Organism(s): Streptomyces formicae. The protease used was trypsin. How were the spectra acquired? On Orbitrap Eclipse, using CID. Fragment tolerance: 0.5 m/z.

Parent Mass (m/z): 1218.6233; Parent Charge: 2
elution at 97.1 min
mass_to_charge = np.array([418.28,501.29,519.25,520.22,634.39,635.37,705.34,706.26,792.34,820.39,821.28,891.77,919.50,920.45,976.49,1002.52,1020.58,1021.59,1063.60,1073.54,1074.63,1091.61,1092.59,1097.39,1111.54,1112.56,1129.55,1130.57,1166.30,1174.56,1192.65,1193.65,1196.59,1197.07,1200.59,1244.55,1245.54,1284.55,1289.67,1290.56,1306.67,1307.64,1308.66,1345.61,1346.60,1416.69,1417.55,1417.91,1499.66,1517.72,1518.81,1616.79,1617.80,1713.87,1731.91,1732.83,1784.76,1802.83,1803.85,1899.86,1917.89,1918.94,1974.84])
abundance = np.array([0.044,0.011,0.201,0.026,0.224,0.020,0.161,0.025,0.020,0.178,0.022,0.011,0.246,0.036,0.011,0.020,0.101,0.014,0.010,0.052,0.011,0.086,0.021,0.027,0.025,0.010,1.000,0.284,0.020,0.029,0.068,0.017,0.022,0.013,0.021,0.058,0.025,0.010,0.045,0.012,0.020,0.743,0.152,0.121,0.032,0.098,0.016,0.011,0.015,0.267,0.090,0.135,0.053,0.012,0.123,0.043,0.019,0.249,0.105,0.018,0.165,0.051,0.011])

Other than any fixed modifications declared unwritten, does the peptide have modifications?
Yes, the peptide is modified: a TMTpro tag on the N-terminus.

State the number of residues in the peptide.
It has 19 residues.

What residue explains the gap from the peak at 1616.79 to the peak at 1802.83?
Measured gap 186.04 versus residue mass 186.08: a match to tryptophan (W).

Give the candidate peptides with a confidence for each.
(tmtpro)-ITDWVTATDPIVDADGTWR
How sure: high
Runners-up: none close

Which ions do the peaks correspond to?
705.34 y6, 1129.55 y10, 1244.55 y11, 1345.61 y12, 1416.69 y13, 1517.72 y14, 1616.79 y15, 1802.83 y16, 1917.89 y17, 418.28 b1, 634.39 b3, 1020.58 b6, 1091.61 b7, 1192.65 b8, 1307.64 b9, 1731.91 b13, 1111.54 y10-H2O, 1002.52 b6-H2O, 1073.54 b7-H2O, 1174.56 b8-H2O, 1289.67 b9-H2O, 1713.87 b13-H2O, 519.25 y4 or b2, 820.39 y7 or b4, 919.50 b5 or y8, 635.37 b3 M+1, 706.26 y6 M+1, 1021.59 b6 M+1, 1074.63 b7-H2O M+1, 1092.59 b7 M+1, 1130.57 y10 M+1, 1193.65 b8 M+1, 1245.54 y11 M+1, 1290.56 b9-H2O M+1, 1308.66 b9 M+1, 1346.60 y12 M+1, 1417.55 y13 M+1, 1518.81 y14 M+1, 1617.80 y15 M+1, 1732.83 b13 M+1, 1803.85 y16 M+1, 1918.94 y17 M+1

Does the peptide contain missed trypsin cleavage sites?
None present.

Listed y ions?
y6, y10, y11, y12, y13, y14, y15, y16 and y17.